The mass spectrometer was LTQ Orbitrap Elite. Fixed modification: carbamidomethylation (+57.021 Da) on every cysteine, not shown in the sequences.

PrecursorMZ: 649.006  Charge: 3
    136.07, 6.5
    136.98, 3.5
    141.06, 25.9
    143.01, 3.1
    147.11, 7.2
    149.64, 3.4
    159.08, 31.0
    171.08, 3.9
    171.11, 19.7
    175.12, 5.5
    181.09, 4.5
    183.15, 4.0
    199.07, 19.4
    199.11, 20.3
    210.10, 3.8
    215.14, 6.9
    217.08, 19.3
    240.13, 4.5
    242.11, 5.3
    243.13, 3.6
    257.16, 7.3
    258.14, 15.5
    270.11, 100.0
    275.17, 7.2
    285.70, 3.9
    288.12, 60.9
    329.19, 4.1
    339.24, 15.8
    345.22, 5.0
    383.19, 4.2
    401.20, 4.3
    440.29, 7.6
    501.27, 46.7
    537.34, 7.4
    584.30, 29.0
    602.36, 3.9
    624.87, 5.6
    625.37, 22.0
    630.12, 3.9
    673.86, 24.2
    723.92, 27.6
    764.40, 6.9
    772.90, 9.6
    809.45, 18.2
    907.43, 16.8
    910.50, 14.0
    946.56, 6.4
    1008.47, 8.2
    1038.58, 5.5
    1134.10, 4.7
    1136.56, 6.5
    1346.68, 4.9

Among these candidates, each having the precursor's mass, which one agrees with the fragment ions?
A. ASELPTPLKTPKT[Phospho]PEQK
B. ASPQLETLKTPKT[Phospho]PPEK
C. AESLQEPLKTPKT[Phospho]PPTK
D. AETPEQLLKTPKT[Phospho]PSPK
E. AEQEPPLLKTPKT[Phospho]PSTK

Answer: A
Looking at matched b and y ions, we get 12 for A, 2 for B, 5 for C, 1 for D and 1 for E.

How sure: probable, 95%
What each peak is:
147.11: y1
275.17: y2
501.27: y4
907.43: y7
1008.47: y8
1136.56: y9
673.86: y11(2+)
772.90: y13(2+)
159.08: b2
288.12: b3
401.20: b4
1038.58: b10
257.16: y2-H2O
258.14: y2-NH3
584.30: y5-H3PO4
910.50: y8-H3PO4
624.87: y11-H3PO4(2+)
723.92: y13-H3PO4(2+)
764.40: y13-NH3(2+)
141.06: b2-H2O
270.11: b3-H2O
383.19: b4-H2O
171.11: internal PT-CO
181.09: internal PT-H2O
199.07: internal SE-H2O
199.11: internal PT
215.14: internal EL-CO
217.08: internal SE
243.13: internal EL
339.24: internal PLK
440.29: internal TPLK
537.34: internal PTPLK